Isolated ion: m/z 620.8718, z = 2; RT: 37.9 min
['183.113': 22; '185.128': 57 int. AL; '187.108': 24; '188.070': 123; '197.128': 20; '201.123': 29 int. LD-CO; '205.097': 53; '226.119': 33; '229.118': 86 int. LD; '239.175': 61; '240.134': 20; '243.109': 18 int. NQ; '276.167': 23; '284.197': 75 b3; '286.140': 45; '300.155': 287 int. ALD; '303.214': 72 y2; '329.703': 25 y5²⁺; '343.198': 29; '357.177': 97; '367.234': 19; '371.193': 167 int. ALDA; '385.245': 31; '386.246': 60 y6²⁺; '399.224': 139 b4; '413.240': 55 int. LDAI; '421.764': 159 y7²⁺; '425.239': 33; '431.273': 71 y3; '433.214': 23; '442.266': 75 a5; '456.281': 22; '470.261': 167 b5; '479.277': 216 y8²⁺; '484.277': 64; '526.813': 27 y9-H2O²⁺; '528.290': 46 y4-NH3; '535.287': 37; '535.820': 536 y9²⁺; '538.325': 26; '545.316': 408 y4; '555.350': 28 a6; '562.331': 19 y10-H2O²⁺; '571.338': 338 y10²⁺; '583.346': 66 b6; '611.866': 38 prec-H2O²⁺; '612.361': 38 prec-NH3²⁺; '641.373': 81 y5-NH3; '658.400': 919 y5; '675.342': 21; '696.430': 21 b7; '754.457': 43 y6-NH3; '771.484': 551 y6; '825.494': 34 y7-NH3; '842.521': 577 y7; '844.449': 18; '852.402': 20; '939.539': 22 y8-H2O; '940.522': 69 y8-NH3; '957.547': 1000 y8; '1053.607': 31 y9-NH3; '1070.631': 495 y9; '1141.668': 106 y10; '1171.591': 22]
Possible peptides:
1. VALDAILNQKR [99%]
PTMs: none
Formula: C54H97N17O16
Calculated mass: 1239.7299 Da
Precursor error: -0.7 ppm
Backbone bonds with an ion: 9 of 10
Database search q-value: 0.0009
From protein: ATP synthase subunit alpha (CTHT_0073120, G0SHR7)
Species: Chaetomium thermophilum
Order not shown by the fragments: K10-R11

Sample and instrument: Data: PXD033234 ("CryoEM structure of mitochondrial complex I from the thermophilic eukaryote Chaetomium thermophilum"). The sample is from Thermochaetoides thermophila. The sample: material: purified mitochondrial complex I. Proteolysis was carried out with trypsin. MS instrument: Orbitrap Fusion Lumos | fragmentation: HCD.